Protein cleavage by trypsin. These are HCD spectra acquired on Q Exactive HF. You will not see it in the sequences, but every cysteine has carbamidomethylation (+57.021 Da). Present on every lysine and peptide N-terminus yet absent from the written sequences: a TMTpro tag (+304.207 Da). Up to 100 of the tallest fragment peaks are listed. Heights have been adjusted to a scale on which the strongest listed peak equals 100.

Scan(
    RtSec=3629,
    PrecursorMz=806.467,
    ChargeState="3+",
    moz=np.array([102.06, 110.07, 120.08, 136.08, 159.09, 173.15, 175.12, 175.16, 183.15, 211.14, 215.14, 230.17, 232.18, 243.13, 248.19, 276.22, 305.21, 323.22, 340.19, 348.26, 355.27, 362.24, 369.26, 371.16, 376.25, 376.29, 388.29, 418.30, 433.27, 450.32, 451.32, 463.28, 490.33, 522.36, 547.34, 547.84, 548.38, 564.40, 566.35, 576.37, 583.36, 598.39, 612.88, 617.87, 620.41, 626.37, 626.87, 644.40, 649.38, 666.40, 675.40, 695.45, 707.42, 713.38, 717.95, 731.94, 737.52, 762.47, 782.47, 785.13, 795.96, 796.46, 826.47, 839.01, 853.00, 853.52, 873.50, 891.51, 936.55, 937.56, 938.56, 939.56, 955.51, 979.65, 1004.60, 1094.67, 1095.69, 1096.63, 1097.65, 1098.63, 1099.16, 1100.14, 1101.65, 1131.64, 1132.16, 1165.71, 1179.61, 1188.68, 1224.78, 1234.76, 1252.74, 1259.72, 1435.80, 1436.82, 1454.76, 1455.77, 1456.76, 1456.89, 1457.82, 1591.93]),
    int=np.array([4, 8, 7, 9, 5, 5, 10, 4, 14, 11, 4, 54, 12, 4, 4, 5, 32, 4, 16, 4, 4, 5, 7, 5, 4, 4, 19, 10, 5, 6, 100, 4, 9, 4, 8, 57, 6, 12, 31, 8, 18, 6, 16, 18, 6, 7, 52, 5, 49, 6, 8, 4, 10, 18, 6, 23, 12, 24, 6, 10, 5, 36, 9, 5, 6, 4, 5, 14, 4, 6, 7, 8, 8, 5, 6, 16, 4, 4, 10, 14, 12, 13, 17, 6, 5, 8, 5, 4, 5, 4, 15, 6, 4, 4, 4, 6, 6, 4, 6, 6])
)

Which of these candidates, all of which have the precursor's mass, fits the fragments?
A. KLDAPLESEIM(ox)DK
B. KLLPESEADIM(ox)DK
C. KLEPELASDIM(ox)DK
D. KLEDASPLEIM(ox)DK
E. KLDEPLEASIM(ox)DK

It is D, KLEDASPLEIM(ox)DK.

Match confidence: 0.99
Identified fragments: 102.06 (immonium E) | 183.15 (int. PL-CO) | 211.14 (int. PL) | 215.14 (int. LE-CO) | 243.13 (int. LE) | 305.21 (whole tag) | 340.19 (int. PLE) | 369.26 (b1 2+) | 371.16 (int. DASP) | 451.32 (y1) | 490.33 (b3 2+) | 547.84 (b4 2+) | 566.35 (y2) | 583.36 (b5 2+) | 617.87 (b6-H2O 2+) | 626.87 (b6 2+) | 649.38 (y3-CH4SO) | 666.40 (b7-H2O 2+) | 675.40 (b7 2+) | 713.38 (y3) | 731.94 (b8 2+) | 737.52 (b1) | 762.47 (y4-CH4SO) | 785.13 (precursor-CH4SO 3+) | 796.46 (b9 2+) | 826.47 (y4) | 853.00 (b10 2+) | 891.51 (y5-CH4SO) | 955.51 (y5) | 979.65 (b3) | 1004.60 (y6-CH4SO) | 1094.67 (b4) | 1101.65 (y7-CH4SO) | 1165.71 (b5) | 1188.68 (y8-CH4SO) | 1252.74 (b6) | 1259.72 (y9-CH4SO) | 1591.93 (b9)